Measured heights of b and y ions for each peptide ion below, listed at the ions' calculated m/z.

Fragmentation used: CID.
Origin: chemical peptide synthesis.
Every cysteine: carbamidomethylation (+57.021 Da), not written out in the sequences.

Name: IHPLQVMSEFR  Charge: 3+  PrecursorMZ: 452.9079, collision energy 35
1) (175.119,1) y1+
2) (226.119,1) y3++
3) (231.147,1) b4++
4) (251.150,13) b2+
5) (269.635,9) y4++
6) (295.176,22) b5++
7) (322.187,18) y2+
8) (335.155,32) y5++
9) (344.711,53) b6++
10) (348.203,1) b3+
11) (384.689,13) y6++
12) (410.231,57) b7++
13) (453.747,1) b8++
14) (461.287,2) b4+
15) (518.268,9) b9++
16) (538.262,100) y4+
17) (553.787,7) y9++
18) (589.346,32) b5+
19) (591.802,2) b10++
20) (669.302,36) y5+
21) (688.414,54) b6+
22) (768.371,15) y6+
23) (819.455,4) b7+
24) (896.429,1) y7+
25) (906.487,1) b8+
26) (1035.529,1) b9+
27) (1106.566,1) y9+

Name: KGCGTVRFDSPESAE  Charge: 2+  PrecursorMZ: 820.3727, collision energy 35
1) (306.130,1) y3+
2) (346.154,1) b3+
3) (380.200,1) b7++
4) (403.176,2) b4+
5) (435.172,1) y4+
6) (504.223,1) b5+
7) (511.248,4) b9++
8) (519.230,1) y9++
9) (532.225,21) y5+
10) (603.290,10) b11++
11) (603.292,10) b6+
12) (619.257,42) y6+
13) (619.288,42) y11++
14) (647.799,1) y12++
15) (667.812,40) b12++
16) (711.328,32) b13++
17) (727.814,1) y13++
18) (734.284,3) y7+
19) (746.846,81) b14++
20) (756.325,21) y14++
21) (759.393,10) b7+
22) (881.352,3) y8+
23) (906.461,5) b8+
24) (1021.488,100) b9+
25) (1037.453,9) y9+
26) (1108.520,24) b10+
27) (1136.522,5) y10+
28) (1205.573,1) b11+
29) (1237.570,2) y11+
30) (1294.591,5) y12+
31) (1334.616,4) b12+
32) (1421.648,1) b13+
33) (1454.622,4) y13+
34) (1511.643,18) y14+

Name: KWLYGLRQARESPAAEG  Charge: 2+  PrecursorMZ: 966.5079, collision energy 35
1) (315.182,2) b2+
2) (347.156,1) y4+
3) (408.696,1) y8++
4) (428.266,3) b3+
5) (444.209,7) y5+
6) (444.215,7) y9++
7) (508.244,3) y10++
8) (523.301,2) b8++
9) (531.241,12) y6+
10) (586.294,2) y11++
11) (591.329,5) b4+
12) (636.870,8) b10++
13) (648.350,3) b5+
14) (660.284,4) y7+
15) (671.347,5) y13++
16) (701.391,26) b11++
17) (744.907,13) b12++
18) (752.879,6) y14++
19) (761.434,7) b6+
20) (793.434,3) b13++
21) (809.421,9) y15++
22) (816.385,10) y8+
23) (828.952,9) b14++
24) (864.471,11) b15++
25) (887.422,14) y9+
26) (902.460,39) y16++
27) (917.536,13) b7+
28) (928.992,100) b16++
29) (1015.480,10) y10+
30) (1045.594,4) b8+
31) (1116.631,4) b9+
32) (1171.581,2) y11+
33) (1272.732,5) b10+
34) (1284.666,1) y12+
35) (1341.687,5) y13+
36) (1401.775,23) b11+
37) (1488.807,2) b12+
38) (1504.750,1) y14+
39) (1585.860,1) b13+
40) (1617.834,1) y15+
41) (1656.897,2) b14+

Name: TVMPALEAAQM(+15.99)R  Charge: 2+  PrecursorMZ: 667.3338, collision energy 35
1) (201.123,4) b2+
2) (322.154,2) y2+
3) (332.164,7) b3+
4) (361.169,1) y6++
5) (417.711,1) y7++
6) (429.217,1) b4+
7) (450.213,11) y3+
8) (453.229,1) y8++
9) (500.254,2) b5+
10) (501.755,97) y9++
11) (521.250,9) y4+
12) (567.276,100) y10++
13) (592.287,15) y5+
14) (613.338,12) b6+
15) (616.810,1) y11++
16) (721.330,17) y6+
17) (742.380,6) b7+
18) (813.417,6) b8+
19) (834.414,6) y7+
20) (884.455,5) b9+
21) (905.451,4) y8+
22) (1002.504,63) y9+
23) (1012.513,3) b10+
24) (1133.544,10) y10+
25) (1159.549,3) b11+

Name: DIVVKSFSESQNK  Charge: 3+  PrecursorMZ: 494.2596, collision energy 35
1) (147.113,2) y1+
2) (195.111,1) y3++
3) (229.118,6) b2+
4) (261.156,9) y2+
5) (278.179,1) b5++
6) (303.148,1) y5++
7) (328.187,4) b3+
8) (389.214,1) y3+
9) (395.229,1) b7++
10) (420.198,1) y7++
11) (427.255,4) b4+
12) (438.745,6) b8++
13) (503.266,2) b9++
14) (527.762,3) y9++
15) (546.782,4) b10++
16) (555.350,4) b5+
17) (577.296,6) y10++
18) (605.289,12) y5+
19) (610.812,100) b11++
20) (626.830,20) y11++
21) (642.382,2) b6+
22) (667.833,10) b12++
23) (683.372,2) y12++
24) (692.321,1) y6+
25) (789.451,1) b7+
26) (839.389,1) y7+
27) (876.483,1) b8+
28) (926.421,1) y8+
29) (1005.525,1) b9+
30) (1054.516,1) y9+
31) (1092.557,1) b10+
32) (1153.585,1) y10+
33) (1220.616,1) b11+

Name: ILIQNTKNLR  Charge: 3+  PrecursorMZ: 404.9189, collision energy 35
1) (175.119,1) y1+
2) (227.175,9) b2+
3) (265.674,1) y4++
4) (288.203,1) y2+
5) (316.198,1) y5++
6) (340.259,1) b3+
7) (373.219,2) y6++
8) (402.246,1) y3+
9) (437.249,4) y7++
10) (463.277,1) b8++
11) (468.318,2) b4+
12) (493.791,100) y8++
13) (519.819,1) b9++
14) (530.341,1) y4+
15) (550.333,26) y9++
16) (582.361,1) b5+
17) (631.389,1) y5+
18) (683.409,1) b6+
19) (745.432,1) y6+
20) (811.504,1) b7+
21) (873.490,1) y7+
22) (925.547,1) b8+
23) (986.574,1) y8+

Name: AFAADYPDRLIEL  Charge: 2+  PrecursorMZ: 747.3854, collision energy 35
1) (219.113,1) b2+
2) (261.145,7) y2+
3) (290.150,3) b3+
4) (361.187,2) b4+
5) (374.229,2) y3+
6) (379.724,1) y6++
7) (428.250,1) y7++
8) (476.214,5) b5+
9) (487.313,1) y4+
10) (504.233,1) b9++
11) (509.782,1) y8++
12) (560.775,11) b10++
13) (567.295,1) y9++
14) (602.814,1) y10++
15) (617.317,20) b11++
16) (638.333,2) y11++
17) (639.277,17) b6+
18) (643.414,2) y5+
19) (681.838,100) b12++
20) (711.867,1) y12++
21) (736.330,1) b7+
22) (758.441,1) y6+
23) (851.357,1) b8+
24) (855.493,33) y7+
25) (1007.458,4) b9+
26) (1018.557,11) y8+
27) (1120.542,13) b10+
28) (1133.584,7) y9+
29) (1204.621,4) y10+
30) (1233.626,66) b11+
31) (1275.658,3) y11+
32) (1362.669,2) b12+

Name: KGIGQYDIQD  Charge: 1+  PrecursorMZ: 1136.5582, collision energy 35
1) (356.229,4) b4+
2) (375.187,3) y3+
3) (484.288,19) b5+
4) (490.214,2) y4+
5) (647.351,36) b6+
6) (653.278,6) y5+
7) (762.378,100) b7+
8) (781.336,3) y6+
9) (838.358,9) y7+
10) (875.462,72) b8+
11) (951.442,8) y8+
12) (1003.521,28) b9+
13) (1008.463,16) y9+

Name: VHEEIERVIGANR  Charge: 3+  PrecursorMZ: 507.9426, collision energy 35
1) (175.119,3) y1+
2) (209.114,1) y4++
3) (237.135,12) b2+
4) (248.114,1) b4++
5) (289.162,1) y2+
6) (304.656,1) b5++
7) (315.190,1) y6++
8) (360.199,1) y3+
9) (366.177,3) b3+
10) (369.177,1) b6++
11) (393.241,3) y7++
12) (417.220,5) y4+
13) (447.227,3) b7++
14) (457.762,4) y8++
15) (496.762,21) b8++
16) (514.304,4) y9++
17) (530.305,3) y5+
18) (553.304,3) b9++
19) (578.825,13) y10++
20) (608.304,1) b5+
21) (617.333,1) b11++
22) (629.373,2) y6+
23) (643.347,100) y11++
24) (674.354,4) b12++
25) (711.876,8) y12++
26) (737.346,1) b6+
27) (785.474,1) y7+
28) (992.516,1) b8+

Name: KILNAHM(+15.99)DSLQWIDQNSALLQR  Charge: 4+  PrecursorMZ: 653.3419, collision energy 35
1) (226.475,3) b6+++
2) (235.160,1) b4++
3) (242.186,1) b2+
4) (265.176,2) y4++
5) (275.486,1) b7+++
6) (300.695,2) y5++
7) (303.178,17) y2+
8) (313.829,1) b8+++
9) (339.208,2) b6++
10) (344.211,2) y6++
11) (355.270,2) b3+
12) (380.534,2) b10+++
13) (401.233,4) y7++
14) (416.262,42) y3+
15) (423.220,2) b11+++
16) (465.262,8) y8++
17) (469.313,2) b4+
18) (470.239,4) b8++
19) (485.247,21) b12+++
20) (513.755,17) b9++
21) (522.775,32) y9++
22) (522.941,32) b13+++
23) (529.346,49) y4+
24) (540.350,6) b5+
25) (561.284,15) b14+++
26) (570.298,13) b10++
27) (579.317,10) y10++
28) (600.383,45) y5+
29) (603.970,12) b15+++
30) (634.327,71) b11++
31) (641.984,34) b16+++
32) (670.995,63) b17+++
33) (687.415,30) y6+
34) (691.006,4) y17+++
35) (694.674,26) b18+++
36) (714.685,5) y18+++
37) (727.366,100) b12++
38) (732.369,24) b19+++
39) (736.386,3) y12++
40) (752.699,9) y19+++
41) (770.063,41) b20+++
42) (783.909,51) b13++
43) (790.394,6) y20+++
44) (792.928,6) y13++
45) (801.458,23) y7+
46) (812.750,35) b21+++
47) (824.445,3) b7+
48) (828.088,16) y21+++
49) (836.444,5) y14++
50) (841.422,39) b14++
51) (893.958,6) y15++
52) (905.451,23) b15++
53) (929.516,8) y8+
54) (962.473,14) b16++
55) (967.475,2) y16++
56) (1005.989,4) b17++
57) (1026.504,8) b9+
58) (1036.005,1) y17++
59) (1041.507,27) b18++
60) (1044.543,16) y9+
61) (1071.523,1) y18++
62) (1098.049,13) b19++
63) (1128.545,1) y19++
64) (1139.588,2) b10+
65) (1154.591,1) b20++
66) (1157.627,1) y10+
67) (1218.621,1) b21++
68) (1241.629,1) y21++
69) (1267.646,1) b11+
70) (1343.707,1) y11+

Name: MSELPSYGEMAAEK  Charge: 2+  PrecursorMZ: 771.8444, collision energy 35
1) (219.080,1) b2+
2) (276.155,1) y2+
3) (347.193,1) y3+
4) (348.122,12) b3+
5) (368.171,1) y7++
6) (418.230,1) y4+
7) (461.206,17) b4+
8) (493.218,1) y9++
9) (541.745,7) y10++
10) (549.270,2) y5+
11) (558.259,1) b5+
12) (598.287,3) y11++
13) (645.291,1) b6+
14) (662.808,1) y12++
15) (678.313,1) y6+
16) (706.324,2) y13++
17) (735.334,11) y7+
18) (808.355,4) b7+
19) (865.376,1) b8+
20) (898.398,3) y8+
21) (985.430,4) y9+
22) (994.419,1) b9+
23) (1082.482,100) y10+
24) (1125.459,1) b10+
25) (1195.566,5) y11+
26) (1196.496,4) b11+
27) (1267.533,1) b12+
28) (1324.609,1) y12+
29) (1396.576,1) b13+
30) (1411.641,1) y13+

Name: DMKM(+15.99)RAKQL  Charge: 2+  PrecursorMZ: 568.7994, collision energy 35
1) (247.075,1) b2+
2) (260.160,4) y2+
3) (375.170,1) b3+
4) (375.175,1) b6++
5) (381.718,1) y6++
6) (388.255,4) y3+
7) (439.223,14) b7++
8) (445.766,23) y7++
9) (459.293,9) y4+
10) (503.252,38) b8++
11) (511.286,100) y8++
12) (522.205,1) b4+
13) (615.394,7) y5+
14) (678.306,2) b5+
15) (749.343,4) b6+
16) (762.429,15) y6+
17) (877.438,23) b7+
18) (890.524,2) y7+

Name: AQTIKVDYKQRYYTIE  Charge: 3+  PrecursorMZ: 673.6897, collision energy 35
1) (200.103,2) b2+
2) (261.145,6) y2+
3) (271.668,1) b5++
4) (301.151,2) b3+
5) (362.192,1) y3+
6) (378.716,1) b7++
7) (414.235,2) b4+
8) (422.714,1) y6++
9) (460.248,1) b8++
10) (486.743,1) y7++
11) (524.295,1) b9++
12) (525.255,1) y4+
13) (542.330,2) b5+
14) (550.790,3) y8++
15) (588.325,4) b10++
16) (632.322,100) y9++
17) (641.398,2) b6+
18) (666.375,1) b11++
19) (688.319,1) y5+
20) (689.836,1) y10++
21) (739.370,6) y11++
22) (747.907,3) b12++
23) (756.425,52) b7+
24) (803.417,10) y12++
25) (829.438,12) b13++
26) (844.420,3) y6+
27) (859.959,20) y13++
28) (879.962,72) b14++
29) (910.483,49) y14++
30) (919.488,5) b8+
31) (936.504,81) b15++
32) (972.479,6) y7+
33) (974.512,1) y15++
34) (1047.583,1) b9+
35) (1100.573,1) y8+
36) (1175.642,1) b10+
37) (1263.637,1) y9+
38) (1331.743,1) b11+
39) (1378.664,1) y10+
40) (1477.732,1) y11+
41) (1605.827,1) y12+
42) (1657.870,1) b13+